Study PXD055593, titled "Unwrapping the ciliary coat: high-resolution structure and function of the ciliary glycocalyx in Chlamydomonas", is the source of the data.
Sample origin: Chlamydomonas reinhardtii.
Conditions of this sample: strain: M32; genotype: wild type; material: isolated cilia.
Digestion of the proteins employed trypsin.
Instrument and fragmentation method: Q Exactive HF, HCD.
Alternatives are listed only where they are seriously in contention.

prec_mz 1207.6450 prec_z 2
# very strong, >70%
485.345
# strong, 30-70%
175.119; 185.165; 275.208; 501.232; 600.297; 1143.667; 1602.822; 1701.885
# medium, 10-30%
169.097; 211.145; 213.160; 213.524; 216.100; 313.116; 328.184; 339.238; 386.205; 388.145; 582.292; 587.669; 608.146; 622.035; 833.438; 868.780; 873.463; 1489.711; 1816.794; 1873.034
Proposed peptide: VIDSQGIVLDEASLTGESDPIKK (0.60); or VIDSQGLVLDEASLTGESDPIKK (0.25)
Precursor neutral mass: 2413.275 Da
Annotation (best match): 275.21 [y(2) +KK], 485.35 [y(4) +PI], 873.46 [y(8)], 1489.71 [y(14)], 1602.82 [y(15) +L], 1701.89 [y(16) +V], 213.16 [b(2) +VI], 328.18 [b(3) +D], 600.30 [b(6) +SQG], 582.29 [b(6)-18], 185.17 [a(2)], 211.15 [PI internal], 339.24 [PIK internal], 386.21 [SQGI internal], 388.15 [DSQG internal]